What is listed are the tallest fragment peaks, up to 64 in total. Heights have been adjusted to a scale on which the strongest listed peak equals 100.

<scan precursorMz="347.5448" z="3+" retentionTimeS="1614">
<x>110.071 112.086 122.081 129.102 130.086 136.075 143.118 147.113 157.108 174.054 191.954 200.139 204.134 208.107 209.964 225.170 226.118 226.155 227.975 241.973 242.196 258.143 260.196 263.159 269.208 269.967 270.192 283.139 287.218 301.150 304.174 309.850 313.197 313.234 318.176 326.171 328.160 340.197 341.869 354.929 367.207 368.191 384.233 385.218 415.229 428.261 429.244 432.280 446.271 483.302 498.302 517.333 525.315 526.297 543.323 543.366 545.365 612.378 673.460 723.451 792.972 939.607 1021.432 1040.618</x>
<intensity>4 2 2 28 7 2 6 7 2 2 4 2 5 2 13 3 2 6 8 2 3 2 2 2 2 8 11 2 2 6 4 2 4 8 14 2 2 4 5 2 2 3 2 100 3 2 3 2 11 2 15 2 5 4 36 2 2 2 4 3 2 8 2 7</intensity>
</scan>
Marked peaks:
- 385.218: b3
- 543.323: y5
- 129.102: y1-H2O
- 498.302: b4
- 318.176: y3
- 446.271: y4
- 270.192: b2
- 130.086: y1-NH3
- 147.113: y1
- 1040.618: p
- 301.150: y3-NH3
- 226.155: internal PK
- 341.869: p-NH3(3+)
- 204.134: y2
- 526.297: y5-NH3
- 340.197: internal PKN
- 429.244: y4-NH3
- 723.451: b6
- 242.196: a2
- 368.191: b3-NH3
- 112.086: immonium R-NH3
- 326.171: internal DIP
- 428.261: y4-H2O
- 367.207: b3-H2O
Best hit: RIDIPKNGK
Posterior probability: 99%
Competing matches: -
Modified residues: none; Chemical formula: C45H81N15O13; Monoisotopic mass: 1039.6138 Da; Matched intensity: 69%; Bond coverage: 7 of 8; From protein: Paired amphipathic helix protein Sin3b (SIN3B, O75182); Position in protein: 109-117; Observed mass: 1039.613 Da

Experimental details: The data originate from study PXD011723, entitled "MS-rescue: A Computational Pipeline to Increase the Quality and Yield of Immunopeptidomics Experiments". Taxonomy: Homo sapiens. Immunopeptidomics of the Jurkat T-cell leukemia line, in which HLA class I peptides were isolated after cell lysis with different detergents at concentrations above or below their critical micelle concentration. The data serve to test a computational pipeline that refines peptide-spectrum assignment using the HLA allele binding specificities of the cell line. Which protease was used? None; the peptides were measured undigested. These spectra were measured on Orbitrap Fusion Lumos.